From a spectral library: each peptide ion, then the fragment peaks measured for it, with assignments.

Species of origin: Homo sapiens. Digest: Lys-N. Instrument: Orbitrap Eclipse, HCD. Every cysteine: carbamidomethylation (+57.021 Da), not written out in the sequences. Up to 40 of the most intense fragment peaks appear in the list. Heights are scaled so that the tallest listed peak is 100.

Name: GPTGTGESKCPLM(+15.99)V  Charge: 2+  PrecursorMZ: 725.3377
120.080	23	?
127.087	84	a2
129.103	100	?
155.081	54	b2
159.074	20	?
176.610	20	?
183.148	21	?
191.081	21	?
201.124	29	y2-CH4SO
229.029	82	?
256.130	45	b3
265.121	57	y2
288.203	81	?
475.259	37	y4
545.265	19	?
625.787	27	?
635.294	44	y5
678.344	52	?
720.372	43	?
720.717	38	?
850.423	35	y7
895.979	27	?
944.983	27	?
945.462	36	?
1036.472	41	y9
1077.493	25	?
Estimated confidence: 99%